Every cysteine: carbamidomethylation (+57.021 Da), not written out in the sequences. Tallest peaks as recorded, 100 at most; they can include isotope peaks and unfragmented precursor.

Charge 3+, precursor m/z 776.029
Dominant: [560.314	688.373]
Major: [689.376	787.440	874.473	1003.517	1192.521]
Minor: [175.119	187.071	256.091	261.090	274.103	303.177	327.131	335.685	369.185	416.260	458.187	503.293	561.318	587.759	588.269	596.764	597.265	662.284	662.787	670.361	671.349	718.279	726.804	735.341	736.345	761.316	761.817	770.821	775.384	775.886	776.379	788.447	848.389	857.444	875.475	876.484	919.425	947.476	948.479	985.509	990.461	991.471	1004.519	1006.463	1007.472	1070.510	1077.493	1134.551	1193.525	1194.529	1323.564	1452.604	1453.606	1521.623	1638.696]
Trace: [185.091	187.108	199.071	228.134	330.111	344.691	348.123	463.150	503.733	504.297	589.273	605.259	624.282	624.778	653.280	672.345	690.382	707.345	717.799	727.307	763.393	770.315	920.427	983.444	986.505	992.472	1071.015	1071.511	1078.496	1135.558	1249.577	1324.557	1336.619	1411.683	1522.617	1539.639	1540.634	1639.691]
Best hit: ADSASRFPSASDMESVQGSIQR (confidence 99%)
Chemical formula: C94H152N30O37S | Calculated mass: 2325.0655 Da | Precursor neutral mass: 2325.065 Da | Cleavage: one end was not made by the enzyme
Fragment annotation: 175.119: y1 | 185.091: internal PS | 187.071: b2 | 187.108: internal SV | 228.134: internal VQ | 256.091: b3-18 | 261.090: internal ME | 274.103: b3 | 303.177: y2 | 327.131: b4-18 | 330.111: internal MES-18 | 335.685: y6-18^2 | 344.691: y6^2 | 348.123: internal MES | 416.260: y3 | 458.187: internal PSASD | 463.150: internal SDME | 503.293: y4 | 504.297: y4+i | 560.314: y5 | 561.318: y5+i | 587.759: b12-18^2 | 588.269: b6 | 589.273: b6+i | 596.764: b12^2 | 597.265: b12^2+i | 653.280: b13-18^2 | 662.284: b13^2 | 662.787: b13^2+i | 670.361: y6-18 | 671.349: y6-17 | 688.373: y6 | 689.376: y6+i | 690.382: y6+2i | 707.345: a7 | 717.799: b14-18^2 | 726.804: b14^2 | 727.307: b14^2+i | 735.341: b7 | 736.345: b7+i | 761.316: b15-18^2 | 761.817: b15-18^2+i | 770.315: b15^2 | 770.821: b15^2+i | 787.440: y7 | 788.447: y7+i | 857.444: y8-17 | 874.473: y8 | 875.475: y8+i | 876.484: y8+2i | 919.425: b9 | 920.427: b9+i | 985.509: y9-18 | 986.505: y9-18+i | 990.461: b10 | 991.471: b10+i | 992.472: b10+2i | 1003.517: y9 | 1004.519: y9+i | 1070.510: y20^2 | 1071.015: y20^2+i | 1071.511: y20^2+2i | 1077.493: b11 | 1078.496: b11+i | 1134.551: y10 | 1135.558: y10+i | 1192.521: b12 | 1193.525: b12+i | 1194.529: b12+2i | 1249.577: y11 | 1323.564: b13 | 1324.557: b13+i | 1336.619: y12 | 1452.604: b14 | 1453.606: b14+i | 1521.623: b15-18 | 1522.617: b15-18+i | 1539.639: b15 | 1540.634: b15+i | 1638.696: b16 | 1639.691: b16+i

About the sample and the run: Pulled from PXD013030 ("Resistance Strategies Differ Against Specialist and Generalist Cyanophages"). The sample: organism: Synechococcus; treatment: cyanophage infection. Proteolytic enzyme: trypsin. The spectra come from Q Exactive, and fragmentation was by HCD.